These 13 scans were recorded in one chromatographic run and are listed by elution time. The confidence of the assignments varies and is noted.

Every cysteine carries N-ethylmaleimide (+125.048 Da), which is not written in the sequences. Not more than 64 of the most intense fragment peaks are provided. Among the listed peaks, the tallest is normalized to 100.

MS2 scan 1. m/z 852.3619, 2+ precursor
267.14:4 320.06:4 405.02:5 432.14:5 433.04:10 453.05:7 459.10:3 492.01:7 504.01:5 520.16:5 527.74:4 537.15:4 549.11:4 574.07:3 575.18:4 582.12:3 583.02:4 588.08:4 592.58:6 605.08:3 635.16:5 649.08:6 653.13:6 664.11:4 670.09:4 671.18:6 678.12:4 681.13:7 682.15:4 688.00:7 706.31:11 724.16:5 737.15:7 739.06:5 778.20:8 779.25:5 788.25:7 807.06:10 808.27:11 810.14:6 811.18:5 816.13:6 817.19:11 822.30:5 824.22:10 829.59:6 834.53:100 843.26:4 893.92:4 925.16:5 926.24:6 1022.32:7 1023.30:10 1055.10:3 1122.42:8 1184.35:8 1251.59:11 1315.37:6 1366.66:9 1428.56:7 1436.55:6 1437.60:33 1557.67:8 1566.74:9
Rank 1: HEADEVEDEEMLEK with an M+1 precursor (highly likely)
Labelled peaks:
267.14	b2
320.06	b3-H2O
453.05	b4
520.16	y4
582.12	b5
649.08	y5
653.13	a6
681.13	b6
778.20	y6
779.25	y6 M+1
810.14	b7
925.16	b8
1022.32	y8
1436.55	y12

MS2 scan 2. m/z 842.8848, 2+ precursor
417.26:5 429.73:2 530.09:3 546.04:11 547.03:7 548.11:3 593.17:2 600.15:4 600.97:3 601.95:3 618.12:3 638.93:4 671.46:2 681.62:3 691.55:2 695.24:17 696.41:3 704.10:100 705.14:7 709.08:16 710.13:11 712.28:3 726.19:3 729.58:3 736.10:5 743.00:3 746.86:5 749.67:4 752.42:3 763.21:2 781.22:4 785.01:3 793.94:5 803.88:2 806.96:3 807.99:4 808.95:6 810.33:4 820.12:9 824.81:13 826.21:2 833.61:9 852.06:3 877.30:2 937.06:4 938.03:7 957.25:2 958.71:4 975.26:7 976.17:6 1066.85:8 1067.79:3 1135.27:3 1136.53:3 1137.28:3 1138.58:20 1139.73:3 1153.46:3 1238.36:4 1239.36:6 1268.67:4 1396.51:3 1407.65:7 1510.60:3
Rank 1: YNPATADEIYEQNR with an M+1 precursor (almost certain)
Labelled peaks:
530.09	b5-NH3
546.04	y4
600.15	b6-H2O
618.12	b6
695.24	y12-H2O++ or y12-NH3++
704.10	y12++
709.08	y5
957.25	b9-H2O
975.26	b9
1137.28	y9
1138.58	b10
1139.73	b10 M+1
1238.36	y10
1239.36	a11

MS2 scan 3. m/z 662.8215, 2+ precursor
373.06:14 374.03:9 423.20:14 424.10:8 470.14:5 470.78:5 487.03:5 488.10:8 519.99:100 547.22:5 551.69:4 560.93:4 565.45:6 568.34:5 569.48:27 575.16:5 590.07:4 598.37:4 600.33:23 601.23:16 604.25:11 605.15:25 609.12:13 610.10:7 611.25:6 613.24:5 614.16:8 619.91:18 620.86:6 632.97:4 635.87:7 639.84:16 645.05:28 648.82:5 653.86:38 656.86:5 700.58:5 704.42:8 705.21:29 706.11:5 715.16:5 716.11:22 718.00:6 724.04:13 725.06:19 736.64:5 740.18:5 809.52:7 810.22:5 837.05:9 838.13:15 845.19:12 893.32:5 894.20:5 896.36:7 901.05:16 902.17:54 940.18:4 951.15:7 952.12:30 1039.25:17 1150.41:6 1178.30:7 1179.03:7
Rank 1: DAVHWDINPEK with an M+1 precursor (almost certain)
Labelled peaks:
373.06	y3
423.20	b4
470.14	y4-NH3
487.03	y4
519.99	y8++
569.48	y9++
600.33	y5
605.15	y10++
609.12	b5
610.10	b5 M+1
715.16	y6
724.04	b6
837.05	b7
951.15	b8

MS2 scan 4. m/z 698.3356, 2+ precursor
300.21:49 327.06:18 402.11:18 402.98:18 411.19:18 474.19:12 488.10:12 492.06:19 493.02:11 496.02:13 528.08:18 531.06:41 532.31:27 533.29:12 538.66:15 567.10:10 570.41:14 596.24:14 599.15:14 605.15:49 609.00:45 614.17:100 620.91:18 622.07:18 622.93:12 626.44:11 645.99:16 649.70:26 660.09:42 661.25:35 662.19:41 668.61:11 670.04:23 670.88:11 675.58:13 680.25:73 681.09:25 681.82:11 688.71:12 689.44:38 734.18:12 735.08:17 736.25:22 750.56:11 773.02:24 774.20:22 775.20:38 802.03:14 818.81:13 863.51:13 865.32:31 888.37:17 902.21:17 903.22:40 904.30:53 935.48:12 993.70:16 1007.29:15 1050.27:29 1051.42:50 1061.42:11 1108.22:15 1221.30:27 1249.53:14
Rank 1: DASAFELEENIR with an M+2 precursor (more likely than not)
Labelled peaks:
327.06	b4-H2O
402.11	y3
492.06	b5
531.06	y4
620.91	b6
660.09	y5
734.18	b7
902.21	y7

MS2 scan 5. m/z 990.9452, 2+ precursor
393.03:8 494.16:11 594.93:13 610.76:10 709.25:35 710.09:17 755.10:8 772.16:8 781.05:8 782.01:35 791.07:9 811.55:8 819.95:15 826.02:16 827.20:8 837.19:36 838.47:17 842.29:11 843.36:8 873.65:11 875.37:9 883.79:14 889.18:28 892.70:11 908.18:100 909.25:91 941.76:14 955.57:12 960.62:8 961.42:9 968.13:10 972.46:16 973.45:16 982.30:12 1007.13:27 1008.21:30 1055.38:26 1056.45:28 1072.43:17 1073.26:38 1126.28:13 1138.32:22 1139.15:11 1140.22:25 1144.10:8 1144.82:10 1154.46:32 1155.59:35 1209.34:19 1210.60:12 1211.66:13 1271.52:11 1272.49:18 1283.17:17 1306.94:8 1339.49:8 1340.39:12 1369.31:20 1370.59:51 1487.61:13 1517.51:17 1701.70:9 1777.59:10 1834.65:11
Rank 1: AYNDFSQFVAQN(+0.98)TTMDK (about even) / AYNDFSQFVAQ(+0.98)NTTMDK (less likely) / AYNDFSQ(+0.98)FVAQNTTMDK (less likely) / AYNDFSQFVAQNTTMDK with an M+1 precursor (less likely)
A deamidated peptide is hard to tell from a heavier isotope of the unmodified one.
Labelled peaks (first sequence):
393.03	y3
494.16	y4
826.02	b7
827.20	b7 M+1
838.47	y7
955.57	y16++
973.45	b8
1008.21	y9
1055.38	b9-NH3
1072.43	b9
1126.28	b10-NH3
1138.32	y10-NH3
1139.15	y10-NH3 M+1
1155.59	y10
1271.52	b11
1370.59	y12
1487.61	b13
1517.51	y13
1701.70	b15-H2O
1834.65	b16

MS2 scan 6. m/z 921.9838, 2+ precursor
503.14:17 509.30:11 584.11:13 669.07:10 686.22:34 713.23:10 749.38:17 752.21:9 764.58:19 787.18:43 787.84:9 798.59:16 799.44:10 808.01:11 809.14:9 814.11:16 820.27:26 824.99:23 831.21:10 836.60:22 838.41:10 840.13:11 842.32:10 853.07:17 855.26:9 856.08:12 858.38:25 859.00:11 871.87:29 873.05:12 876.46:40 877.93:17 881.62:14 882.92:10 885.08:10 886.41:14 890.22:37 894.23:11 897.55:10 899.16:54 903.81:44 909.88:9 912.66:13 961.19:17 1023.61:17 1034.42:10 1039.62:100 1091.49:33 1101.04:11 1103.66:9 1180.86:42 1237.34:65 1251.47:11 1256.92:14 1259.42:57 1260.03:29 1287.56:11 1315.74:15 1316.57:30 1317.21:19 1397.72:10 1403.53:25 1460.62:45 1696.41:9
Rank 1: VAVIGSGPSGLTCAGDLAK with an M+2 precursor (less likely)
Labelled peaks:
503.14	y5
509.30	b6-H2O
886.41	y8-NH3
1039.62	b12

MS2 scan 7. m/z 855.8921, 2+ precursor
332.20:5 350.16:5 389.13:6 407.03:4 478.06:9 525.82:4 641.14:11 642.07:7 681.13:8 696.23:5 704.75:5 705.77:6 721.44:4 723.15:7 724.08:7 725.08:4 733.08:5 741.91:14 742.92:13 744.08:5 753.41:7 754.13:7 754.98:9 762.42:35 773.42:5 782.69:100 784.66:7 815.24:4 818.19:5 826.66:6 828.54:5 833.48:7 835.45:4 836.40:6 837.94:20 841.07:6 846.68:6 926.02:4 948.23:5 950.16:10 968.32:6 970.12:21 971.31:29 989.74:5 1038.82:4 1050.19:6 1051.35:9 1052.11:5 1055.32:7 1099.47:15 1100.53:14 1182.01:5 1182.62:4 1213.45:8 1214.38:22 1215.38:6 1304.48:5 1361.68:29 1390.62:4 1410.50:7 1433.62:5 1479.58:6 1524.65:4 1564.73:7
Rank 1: VSYFNELDTYAEMK with an M+1 precursor (almost certain)
Labelled peaks:
332.20	b3-H2O
350.16	b3
389.13	y3-H2O
407.03	y3
478.06	y4
641.14	y5
723.15	b6-NH3
741.91	y6
762.42	y12++
950.16	b8-H2O
968.32	b8
970.12	y8
1051.35	b9-H2O
1099.47	y9
1213.45	y10
1214.38	b10-H2O

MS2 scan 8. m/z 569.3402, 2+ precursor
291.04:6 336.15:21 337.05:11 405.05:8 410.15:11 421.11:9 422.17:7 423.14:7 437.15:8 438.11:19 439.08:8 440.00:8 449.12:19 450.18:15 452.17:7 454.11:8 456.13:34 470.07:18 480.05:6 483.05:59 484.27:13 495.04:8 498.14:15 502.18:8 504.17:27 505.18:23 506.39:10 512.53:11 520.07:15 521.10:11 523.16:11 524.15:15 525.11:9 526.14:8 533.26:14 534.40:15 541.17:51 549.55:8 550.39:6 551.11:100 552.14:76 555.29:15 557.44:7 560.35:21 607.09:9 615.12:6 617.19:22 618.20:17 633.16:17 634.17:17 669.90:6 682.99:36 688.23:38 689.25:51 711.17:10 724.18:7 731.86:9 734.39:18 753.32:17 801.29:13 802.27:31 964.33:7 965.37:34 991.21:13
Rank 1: TAYIALPFIK with an M+1 precursor (almost certain)
Labelled peaks:
421.11	a4
449.12	b4
483.05	y8++
502.18	b5-H2O
504.17	y4
520.07	b5
615.12	b6-H2O
617.19	y5
633.16	b6
688.23	y6
801.29	y7
964.33	y8

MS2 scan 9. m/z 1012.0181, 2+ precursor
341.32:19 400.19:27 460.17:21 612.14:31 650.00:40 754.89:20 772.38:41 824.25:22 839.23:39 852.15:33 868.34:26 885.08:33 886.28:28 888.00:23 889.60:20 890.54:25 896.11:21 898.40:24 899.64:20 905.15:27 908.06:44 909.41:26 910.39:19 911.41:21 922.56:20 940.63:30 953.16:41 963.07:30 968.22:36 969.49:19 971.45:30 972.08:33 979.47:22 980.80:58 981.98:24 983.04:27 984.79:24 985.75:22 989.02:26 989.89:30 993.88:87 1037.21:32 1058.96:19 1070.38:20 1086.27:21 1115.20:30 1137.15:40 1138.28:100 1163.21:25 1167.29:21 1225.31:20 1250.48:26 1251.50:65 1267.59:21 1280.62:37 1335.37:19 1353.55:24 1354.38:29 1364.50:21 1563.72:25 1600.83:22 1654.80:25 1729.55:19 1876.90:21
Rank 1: IITDDTLLTQEELNEFK with an M+1 precursor (about even) / IITDDTLLTQ(+0.98)EELNEFK (less likely) / IITDDTLLTQEELN(+0.98)EFK (less likely)
A deamidated peptide is hard to tell from a heavier isotope of the unmodified one.
Labelled peaks (first sequence):
650.00	y5
772.38	b7
885.08	b8
898.40	y15++
908.06	y7
968.22	b9-H2O
1086.27	a10
1137.15	y9
1225.31	b11-H2O
1250.48	y10
1354.38	b12-H2O

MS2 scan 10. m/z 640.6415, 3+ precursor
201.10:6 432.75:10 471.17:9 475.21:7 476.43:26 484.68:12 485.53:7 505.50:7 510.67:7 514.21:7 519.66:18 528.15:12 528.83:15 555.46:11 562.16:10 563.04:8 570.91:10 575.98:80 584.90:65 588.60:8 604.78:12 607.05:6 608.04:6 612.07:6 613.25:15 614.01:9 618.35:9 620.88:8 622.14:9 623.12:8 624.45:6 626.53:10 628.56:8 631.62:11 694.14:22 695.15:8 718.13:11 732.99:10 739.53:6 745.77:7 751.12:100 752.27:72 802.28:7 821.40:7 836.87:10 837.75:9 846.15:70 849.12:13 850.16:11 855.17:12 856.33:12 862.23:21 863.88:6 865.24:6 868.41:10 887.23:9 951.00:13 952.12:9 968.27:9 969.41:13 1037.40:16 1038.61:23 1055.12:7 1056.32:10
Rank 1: DISLAHSMISLGSCTMK with an M+1 precursor (almost certain)
Labelled peaks:
201.10	a2
432.75	y7++
476.43	y8++
484.68	b9++
528.15	b10++
575.98	b11-H2O++
584.90	b11++
607.05	y4
613.25	b12++
694.14	y5
695.15	y5 M+1
745.77	y13++
751.12	y6
802.28	y14++
821.40	b15++
846.15	y15++
855.17	b8
887.23	b16++
968.27	b9

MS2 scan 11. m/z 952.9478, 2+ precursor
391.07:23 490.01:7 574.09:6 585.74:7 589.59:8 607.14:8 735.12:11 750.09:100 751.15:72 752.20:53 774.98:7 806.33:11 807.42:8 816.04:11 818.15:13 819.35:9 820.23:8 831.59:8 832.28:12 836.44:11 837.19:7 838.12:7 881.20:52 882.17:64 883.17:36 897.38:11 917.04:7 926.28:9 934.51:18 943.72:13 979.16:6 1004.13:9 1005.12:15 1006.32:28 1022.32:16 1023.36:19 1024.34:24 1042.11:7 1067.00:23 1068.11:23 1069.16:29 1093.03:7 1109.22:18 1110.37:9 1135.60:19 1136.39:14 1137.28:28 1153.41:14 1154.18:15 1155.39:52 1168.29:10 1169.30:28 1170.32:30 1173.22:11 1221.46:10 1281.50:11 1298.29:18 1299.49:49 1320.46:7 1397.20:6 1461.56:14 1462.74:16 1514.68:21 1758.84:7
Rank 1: LTDLYETWMPYVDEK with an M+2 precursor (highly likely)
Labelled peaks:
391.07	y3
490.01	y4
735.12	b6
750.09	y6
818.15	b7-H2O
881.20	y7
1022.32	b8
1153.41	b9
1168.29	y9

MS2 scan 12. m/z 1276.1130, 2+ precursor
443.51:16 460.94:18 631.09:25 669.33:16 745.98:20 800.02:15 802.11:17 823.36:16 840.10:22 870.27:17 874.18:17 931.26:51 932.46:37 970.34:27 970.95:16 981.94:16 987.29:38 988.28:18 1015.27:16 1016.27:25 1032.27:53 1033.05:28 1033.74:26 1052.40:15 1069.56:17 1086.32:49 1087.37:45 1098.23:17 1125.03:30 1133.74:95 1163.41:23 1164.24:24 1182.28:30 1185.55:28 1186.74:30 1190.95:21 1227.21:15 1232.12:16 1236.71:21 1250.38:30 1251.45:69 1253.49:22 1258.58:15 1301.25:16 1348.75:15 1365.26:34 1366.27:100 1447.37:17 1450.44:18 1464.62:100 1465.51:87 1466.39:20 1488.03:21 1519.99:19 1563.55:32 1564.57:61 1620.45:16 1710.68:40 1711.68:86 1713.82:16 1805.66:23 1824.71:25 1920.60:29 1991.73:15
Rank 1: AVN(+0.98)PDETLFVVDSMTGQDAVNTAR (about even) / AVNPDETLFVVDSMTGQDAVNTAR with an M+1 precursor (less likely)
A deamidated peptide is hard to tell from a heavier isotope of the unmodified one.
Labelled peaks (first sequence):
460.94	y4
631.09	y6
745.98	y7
823.36	b8-H2O
874.18	y8
931.26	y9
970.34	b9-H2O
1015.27	y10-NH3
1032.27	y10
1133.74	y21++
1163.41	y11
1190.95	y22++
1250.38	y12
1301.25	b12
1365.26	y13
1464.62	y14
1465.51	y14 M+1
1563.55	y15
1620.45	b15
1710.68	y16
1805.66	b17
1920.60	b18
1991.73	b19

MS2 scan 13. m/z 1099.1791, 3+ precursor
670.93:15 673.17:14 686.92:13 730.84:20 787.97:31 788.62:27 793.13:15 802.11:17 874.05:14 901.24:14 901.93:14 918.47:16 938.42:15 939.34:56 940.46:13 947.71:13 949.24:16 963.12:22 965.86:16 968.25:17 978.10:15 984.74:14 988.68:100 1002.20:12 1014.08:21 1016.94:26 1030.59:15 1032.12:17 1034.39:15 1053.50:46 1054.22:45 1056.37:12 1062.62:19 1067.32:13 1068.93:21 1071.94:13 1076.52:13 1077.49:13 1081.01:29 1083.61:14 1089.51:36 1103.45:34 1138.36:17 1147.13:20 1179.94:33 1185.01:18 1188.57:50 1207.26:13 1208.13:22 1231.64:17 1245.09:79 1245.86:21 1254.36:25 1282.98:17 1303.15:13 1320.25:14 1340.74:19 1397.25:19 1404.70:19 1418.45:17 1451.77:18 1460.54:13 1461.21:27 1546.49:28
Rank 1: CNVSSLHTSHCLASGEVMVSTLGDLQGNGK with an M+1 precursor (highly likely)
Labelled peaks:
901.24	y9
938.42	y19++
939.34	b16++
988.68	b17++
1054.22	b18++
1089.51	y11
1103.45	b19++
1147.13	b20++
1188.57	y12
1245.09	b22-H2O++
1254.36	b22++
1460.54	b26++
1546.49	b28++

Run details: Enzyme used for proteolysis: trypsin. Tandem mass spectra were obtained on Orbitrap Fusion Lumos by means of CID fragmentation. Fragment tolerance: 0.5 m/z.